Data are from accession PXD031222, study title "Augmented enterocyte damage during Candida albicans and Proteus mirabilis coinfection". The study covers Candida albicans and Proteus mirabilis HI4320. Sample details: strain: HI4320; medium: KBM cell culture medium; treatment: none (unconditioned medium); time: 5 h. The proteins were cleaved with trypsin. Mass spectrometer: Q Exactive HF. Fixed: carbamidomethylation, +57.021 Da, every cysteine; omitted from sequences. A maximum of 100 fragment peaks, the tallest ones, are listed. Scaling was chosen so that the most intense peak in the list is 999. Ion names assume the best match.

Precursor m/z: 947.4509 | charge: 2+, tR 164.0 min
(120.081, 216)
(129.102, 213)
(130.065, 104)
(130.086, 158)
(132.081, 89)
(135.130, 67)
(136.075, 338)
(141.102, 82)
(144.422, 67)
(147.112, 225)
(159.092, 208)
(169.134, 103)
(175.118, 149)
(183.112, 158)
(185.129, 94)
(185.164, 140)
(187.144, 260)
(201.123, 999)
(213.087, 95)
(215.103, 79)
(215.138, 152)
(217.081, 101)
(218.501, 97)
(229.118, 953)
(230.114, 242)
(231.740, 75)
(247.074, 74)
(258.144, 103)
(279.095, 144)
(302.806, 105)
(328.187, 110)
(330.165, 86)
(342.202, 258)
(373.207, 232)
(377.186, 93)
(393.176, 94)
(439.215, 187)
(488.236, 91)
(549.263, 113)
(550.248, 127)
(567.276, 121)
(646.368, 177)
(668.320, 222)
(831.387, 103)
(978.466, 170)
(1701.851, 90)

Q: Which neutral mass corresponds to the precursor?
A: The expression (m/z − 1.00728) × 2 evaluates to 1892.887 Da.

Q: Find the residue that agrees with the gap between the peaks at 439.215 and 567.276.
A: The spacing comes out at 128.061. That corresponds to glutamine (Q), residue mass 128.059.

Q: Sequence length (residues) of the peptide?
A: Its length is 15 residues.

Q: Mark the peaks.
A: 147.112 y1 +K | 439.215 y3 +YE | 567.276 y4 +Q | 668.320 y5 +T | 831.387 y6 +Y | 978.466 y7 +F | 229.118 b2 +DL | 342.202 b3 +I | 129.102 y1-18 | 130.086 y1-17 | 258.144 y2-18 | 549.263 y4-18 | 550.248 y4-17 | 201.123 a2 | 215.103 VD internal | 230.114 TQ internal | 247.074 DM internal | 328.187 IVD internal | 393.176 YTQ internal | 120.081 immonium F | 136.075 immonium Y

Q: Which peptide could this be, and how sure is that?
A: DLIVDMTQFYTQYEK
Match confidence: 0.99
Could also be: none found